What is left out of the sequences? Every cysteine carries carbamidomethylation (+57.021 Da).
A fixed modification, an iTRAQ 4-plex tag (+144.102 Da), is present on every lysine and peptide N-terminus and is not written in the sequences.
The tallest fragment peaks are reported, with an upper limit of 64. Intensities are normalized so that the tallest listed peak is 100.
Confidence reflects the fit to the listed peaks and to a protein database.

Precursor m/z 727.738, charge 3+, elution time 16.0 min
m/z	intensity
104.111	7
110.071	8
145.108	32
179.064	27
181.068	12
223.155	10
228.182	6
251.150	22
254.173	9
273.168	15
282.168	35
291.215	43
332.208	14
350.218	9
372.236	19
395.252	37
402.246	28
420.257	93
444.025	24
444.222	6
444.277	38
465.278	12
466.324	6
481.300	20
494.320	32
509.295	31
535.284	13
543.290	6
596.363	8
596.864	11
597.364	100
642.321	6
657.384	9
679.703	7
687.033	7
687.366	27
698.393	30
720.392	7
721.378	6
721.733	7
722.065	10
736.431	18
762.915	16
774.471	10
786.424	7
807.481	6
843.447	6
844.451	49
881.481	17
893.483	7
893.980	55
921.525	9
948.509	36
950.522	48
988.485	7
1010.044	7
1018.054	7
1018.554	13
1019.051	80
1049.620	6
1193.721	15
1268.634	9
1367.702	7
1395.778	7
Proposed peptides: {"HLVYESDKNKDEK": 0.99}
Chemical formula: C85[13C]12H157N23[15N]4O29
Backbone bonds with an ion: 11 of 12
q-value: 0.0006
Protein match: Reticulocalbin-1 (RCN1, Q15293)
Taxon: Homo sapiens
Assigned peaks:
104.111	7	?
110.071	8	H immonium
145.108	32	tag ion
179.064	27	?
181.068	12	?
223.155	10	?
228.182	6	?
251.150	22	?
254.173	9	a1
273.168	15	?
282.168	35	b1
291.215	43	y1
332.208	14	?
350.218	9	?
372.236	19	?
395.252	37	b2
402.246	28	y2-18
420.257	93	y2
444.025	24	?
444.222	6	?
444.277	38	?
465.278	12	?
466.324	6	a3
481.300	20	?
494.320	32	b3
509.295	31	?
535.284	13	y3
543.290	6	?
596.363	8	?
596.864	11	?
597.364	100	y6^2
642.321	6	?
657.384	9	b4
679.703	7	?
687.033	7	?
687.366	27	?
698.393	30	y8^2
720.392	7	?
721.378	6	?
721.733	7	precursor-18^3
722.065	10	precursor-17^3
736.431	18	?
762.915	16	y9^2
774.471	10	int DKNK
786.424	7	b5
807.481	6	y4
843.447	6	?
844.451	49	y10^2
881.481	17	b11^2
893.483	7	?
893.980	55	y11^2
921.525	9	y5
948.509	36	?
950.522	48	y12^2
988.485	7	b7
1010.044	7	?
1018.054	7	?
1018.554	13	?
1019.051	80	?
1049.620	6	?
1193.721	15	y6
1268.634	9	?
1367.702	7	?
1395.778	7	y8

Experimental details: Taxonomy: Homo sapiens. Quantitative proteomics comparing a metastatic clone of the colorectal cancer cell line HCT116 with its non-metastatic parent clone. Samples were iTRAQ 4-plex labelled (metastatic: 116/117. Sample conditions: strain: HCT116; material: cells; health: colorectal cancer; itraq mix: metastatic clone (116, 117) vs non-metastatic parent clone (114, 115). The enzyme used for digestion was trypsin. Data were collected on LTQ Orbitrap Velos.